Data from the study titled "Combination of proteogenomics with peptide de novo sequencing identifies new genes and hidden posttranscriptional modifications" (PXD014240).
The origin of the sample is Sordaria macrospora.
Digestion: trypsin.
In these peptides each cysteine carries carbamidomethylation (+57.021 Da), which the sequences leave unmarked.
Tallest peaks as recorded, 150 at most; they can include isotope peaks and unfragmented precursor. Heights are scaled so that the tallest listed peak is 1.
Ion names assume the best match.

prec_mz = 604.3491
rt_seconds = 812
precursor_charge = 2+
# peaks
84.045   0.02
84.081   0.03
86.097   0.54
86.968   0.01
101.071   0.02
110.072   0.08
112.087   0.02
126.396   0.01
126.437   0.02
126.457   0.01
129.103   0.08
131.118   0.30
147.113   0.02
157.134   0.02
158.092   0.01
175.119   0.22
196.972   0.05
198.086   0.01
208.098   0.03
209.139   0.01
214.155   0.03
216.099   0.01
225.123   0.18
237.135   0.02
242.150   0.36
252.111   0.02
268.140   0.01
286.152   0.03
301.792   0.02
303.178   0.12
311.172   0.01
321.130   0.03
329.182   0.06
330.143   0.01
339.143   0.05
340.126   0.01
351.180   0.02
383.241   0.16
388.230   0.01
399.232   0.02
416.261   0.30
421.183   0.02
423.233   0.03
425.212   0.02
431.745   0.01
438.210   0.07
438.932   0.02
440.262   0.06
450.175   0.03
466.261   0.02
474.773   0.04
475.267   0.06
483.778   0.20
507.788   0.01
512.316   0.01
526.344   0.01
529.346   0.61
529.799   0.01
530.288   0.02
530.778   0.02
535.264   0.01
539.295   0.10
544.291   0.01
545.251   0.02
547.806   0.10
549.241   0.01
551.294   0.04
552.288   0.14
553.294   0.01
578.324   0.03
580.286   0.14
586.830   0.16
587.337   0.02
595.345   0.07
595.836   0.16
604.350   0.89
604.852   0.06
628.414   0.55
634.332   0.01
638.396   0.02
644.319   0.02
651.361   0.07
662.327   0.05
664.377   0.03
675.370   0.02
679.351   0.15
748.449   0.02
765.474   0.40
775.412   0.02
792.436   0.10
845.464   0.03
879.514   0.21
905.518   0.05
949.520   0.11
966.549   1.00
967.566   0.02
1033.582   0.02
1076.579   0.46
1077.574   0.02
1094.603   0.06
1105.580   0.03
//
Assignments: y1 (175.119), y2 (303.178), y3 (416.261), y4 (529.346), y5 (628.414), y6 (765.474), y6++ (383.241), y7 (879.514), y7++ (440.262), y8 (966.549), y8++ (483.778), y9 (1094.603), y9++ (547.806), b2 (242.150), b3 (329.182), b5 (580.286), b6 (679.351), b7 (792.436), b8 (905.518), b9 (1033.582), y1-NH3 (158.092), y2-NH3 (286.152), y3-NH3 (399.232), y4-NH3 (512.316), y6-NH3 (748.449), y7-NH3++ (431.745), y8-NH3 (949.520), y8-H2O++ (474.773), y8-NH3++ (475.267), y9-NH3++ (539.295), b2-NH3 (225.123), b3-H2O (311.172), b4-H2O (425.212), b6-NH3 (662.327), b7-NH3 (775.412), a2 (214.155), a5 (552.288), a6 (651.361), precursor-H2O++ (595.345), precursor-NH3++ (595.836), precursor++ (604.350), internal QS-H2O (198.086), internal HV-CO (209.139), internal QS (216.099), internal HV (237.135), internal NH (252.111), internal SNH-H2O (321.130), internal QSN (330.143), internal SNH (339.143), internal NHV (351.180), internal SNHV (438.210), immonium Q-NH3 (84.045), immonium L/I (86.097), immonium Q (101.071), immonium H (110.072), immonium R-NH3 (112.087), a5 M+1 (553.294), precursor++ M+1 (604.852)
Suggested sequence: LQSNHVILQR - very high, 99%
Modified residues: none; Molecular formula: C52H90N18O15; Precursor error: +0.3 ppm; Bond coverage: 9 of 9; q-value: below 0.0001; Protein's organism: Sordaria macrospora; Order not shown by the fragments: none